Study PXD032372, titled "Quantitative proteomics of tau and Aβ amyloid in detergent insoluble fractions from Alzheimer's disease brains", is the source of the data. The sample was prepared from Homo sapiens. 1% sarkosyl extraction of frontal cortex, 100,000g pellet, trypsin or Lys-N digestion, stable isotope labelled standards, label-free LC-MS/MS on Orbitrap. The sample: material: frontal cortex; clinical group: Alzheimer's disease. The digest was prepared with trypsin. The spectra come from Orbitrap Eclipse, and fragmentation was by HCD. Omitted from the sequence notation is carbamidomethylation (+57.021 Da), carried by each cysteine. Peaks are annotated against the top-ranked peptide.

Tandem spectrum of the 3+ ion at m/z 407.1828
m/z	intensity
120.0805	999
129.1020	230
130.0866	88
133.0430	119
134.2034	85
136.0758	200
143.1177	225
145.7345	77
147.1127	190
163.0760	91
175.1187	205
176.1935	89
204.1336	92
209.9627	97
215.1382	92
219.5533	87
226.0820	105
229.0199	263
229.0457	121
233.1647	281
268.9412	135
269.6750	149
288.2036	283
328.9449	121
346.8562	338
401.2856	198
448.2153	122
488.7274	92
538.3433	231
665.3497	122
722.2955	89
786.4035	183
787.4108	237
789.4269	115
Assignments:
* 175.1187 = y(1) +R
* 288.2036 = y(2) +L
* 401.2856 = y(3) +L
* 538.3433 = y(4) +H
* 269.6750 = y(4)++
* 488.7274 = y(7)++ +CMM[Oxidation]
* 226.0820 = b(2)-H2O
* 133.0430 = Imm-C(cam)
Best candidate: ENCMM[Oxidation]HLLR, probability 55%; alternatively ENCM[Oxidation]MHLLR, probability 45%
Too few site-determining ions to place the modification firmly.
Protein: Active breakpoint cluster region-related protein (ABR, Q12979); Residues: 754-762; Observed mass: 1218.527 Da